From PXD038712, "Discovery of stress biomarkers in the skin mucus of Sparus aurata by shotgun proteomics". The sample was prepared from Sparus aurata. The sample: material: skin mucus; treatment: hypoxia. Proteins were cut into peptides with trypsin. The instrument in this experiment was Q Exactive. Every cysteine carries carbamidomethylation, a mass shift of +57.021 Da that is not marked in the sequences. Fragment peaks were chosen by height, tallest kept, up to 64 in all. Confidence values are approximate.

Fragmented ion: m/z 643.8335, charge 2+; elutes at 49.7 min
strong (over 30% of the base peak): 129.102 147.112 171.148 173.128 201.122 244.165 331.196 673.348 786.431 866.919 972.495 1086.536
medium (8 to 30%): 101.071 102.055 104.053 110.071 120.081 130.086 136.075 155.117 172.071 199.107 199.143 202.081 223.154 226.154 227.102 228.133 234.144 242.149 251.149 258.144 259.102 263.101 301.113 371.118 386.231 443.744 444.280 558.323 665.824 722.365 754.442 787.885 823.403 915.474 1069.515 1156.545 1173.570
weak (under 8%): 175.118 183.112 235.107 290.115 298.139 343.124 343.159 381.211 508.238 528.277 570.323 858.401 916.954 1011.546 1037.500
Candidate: LSNGELDNISPK 99%
PTMs: none
Chemical formula: C54H91N15O21
Theoretical neutral mass: 1285.6514 Da
Explained intensity: 57%
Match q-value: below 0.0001
Protein: Platelet-activating factor acetylhydrolase IB subunit alpha1 (PAFAH1B3, A0A671WH66)
Protein positions: 85-96
Order taken from the database: none
Annotated peaks: 147.112 = y1; 244.165 = y2; 331.196 = y3; 444.280 = y4; 558.323 = y5; 673.348 = y6; 786.431 = y7; 915.474 = y8; 972.495 = y9; 1086.536 = y10; 1173.570 = y11; 201.122 = b2; 129.102 = y1-H2O; 130.086 = y1-NH3; 226.154 = y2-H2O; 1069.515 = y10-NH3; 1156.545 = y11-NH3; 183.112 = b2-H2O; 298.139 = b3-NH3; 173.128 = a2; 172.071 = internal NG; 202.081 = internal SN; 228.133 = internal NI; 259.102 = internal SNG; 301.113 = internal NGE; 343.159 = internal LDN; 102.055 = E immonium